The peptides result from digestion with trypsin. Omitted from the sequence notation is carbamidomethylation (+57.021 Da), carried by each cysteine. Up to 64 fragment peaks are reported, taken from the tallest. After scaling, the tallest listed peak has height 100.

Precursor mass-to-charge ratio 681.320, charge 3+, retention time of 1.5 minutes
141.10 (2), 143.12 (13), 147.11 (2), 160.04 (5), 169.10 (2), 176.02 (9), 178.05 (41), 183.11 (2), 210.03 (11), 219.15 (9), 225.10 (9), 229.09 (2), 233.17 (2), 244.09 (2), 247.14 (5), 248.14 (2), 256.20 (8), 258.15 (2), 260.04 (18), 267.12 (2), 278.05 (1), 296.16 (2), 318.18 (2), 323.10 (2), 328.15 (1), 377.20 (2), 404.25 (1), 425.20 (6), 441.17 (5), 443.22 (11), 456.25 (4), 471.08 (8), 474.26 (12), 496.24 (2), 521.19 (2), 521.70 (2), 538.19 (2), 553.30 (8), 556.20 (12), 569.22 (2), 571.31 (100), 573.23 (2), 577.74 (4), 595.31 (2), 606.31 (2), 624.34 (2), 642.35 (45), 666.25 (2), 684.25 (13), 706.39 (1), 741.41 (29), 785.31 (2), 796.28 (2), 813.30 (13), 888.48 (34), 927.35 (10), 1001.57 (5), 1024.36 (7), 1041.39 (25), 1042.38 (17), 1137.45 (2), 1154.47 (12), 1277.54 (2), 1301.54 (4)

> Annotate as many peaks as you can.
147.11 y1 | 377.20 y3 | 474.26 y4 | 571.31 y5 | 642.35 y6 | 741.41 y7 | 888.48 y8 | 1001.57 y9 | 225.10 b2 | 441.17 b4 | 556.20 b5 | 684.25 b6 | 813.30 b7 | 927.35 b8 | 1041.39 b9 | 521.19 b9++ | 1154.47 b10 | 577.74 b10++ | 1301.54 b11 | 258.15 y2-H2O | 456.25 y4-H2O | 553.30 y5-H2O | 624.34 y6-H2O | 538.19 b5-H2O | 666.25 b6-H2O | 1024.36 b9-NH3 | 1137.45 b10-NH3 | 569.22 b10-NH3++ | 141.10 AP-CO internal | 169.10 AP internal | 219.15 FV-CO internal | 229.09 NN internal | 244.09 DQ internal | 247.14 FV internal | 296.16 PPT internal | 318.18 FVA internal | 328.15 PTE internal | 425.20 PPTE internal | 521.70 b9++ isotope

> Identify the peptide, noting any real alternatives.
{"HSSEDQENNLFVAPPTEK": "99%"}

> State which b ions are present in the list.
b2, b4, b5, b6, b7, b8, b9, b10 and b11.

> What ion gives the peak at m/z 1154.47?
For m/z 1154.47, the assignment is b10: the first 10 residues (HSSEDQENNL), charge 1+.

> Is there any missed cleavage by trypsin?
No missed sites.

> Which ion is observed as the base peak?
The annotation at m/z 571.31 is y5, which stands for the last 5 residues (PPTEK), charge 1+.